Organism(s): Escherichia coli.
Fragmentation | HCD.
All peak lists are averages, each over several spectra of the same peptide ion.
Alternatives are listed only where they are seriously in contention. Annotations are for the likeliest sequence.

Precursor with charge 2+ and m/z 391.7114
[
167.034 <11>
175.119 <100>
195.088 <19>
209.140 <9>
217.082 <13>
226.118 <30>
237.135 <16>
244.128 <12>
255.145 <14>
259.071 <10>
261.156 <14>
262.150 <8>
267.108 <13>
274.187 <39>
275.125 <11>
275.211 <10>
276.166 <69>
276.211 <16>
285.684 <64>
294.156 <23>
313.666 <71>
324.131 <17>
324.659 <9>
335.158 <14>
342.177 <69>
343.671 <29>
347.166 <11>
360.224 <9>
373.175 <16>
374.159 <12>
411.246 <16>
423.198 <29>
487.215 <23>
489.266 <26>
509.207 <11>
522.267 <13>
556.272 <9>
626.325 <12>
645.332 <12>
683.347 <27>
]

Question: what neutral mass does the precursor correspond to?
The expression (m/z − 1.00728) × 2 evaluates to 781.408 Da.

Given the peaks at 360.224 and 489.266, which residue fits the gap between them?
The difference is 129.042, which corresponds to glutamate (E), residue mass 129.043.

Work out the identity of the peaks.
y2 = 261.156; y3 = 360.224; y4 = 489.266; y5 = 626.325; y5++ = 313.666; y6 = 683.347; y6++ = 342.177; b3 = 294.156; b4 = 423.198; b5 = 522.267; y2-NH3 = 244.128; int. GHE = 324.131

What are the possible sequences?
VGHEVNK
Certainty: very high, 99%

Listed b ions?
b3, b4 and b5.

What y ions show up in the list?
y2, y3, y4, y5 and y6.

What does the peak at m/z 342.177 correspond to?
Peak m/z 342.177 -> y6++: the last 6 residues (GHEVNK), charge 2+.

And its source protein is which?
Signal recognition particle protein (ffh, P0AGD7), residues 60 to 66.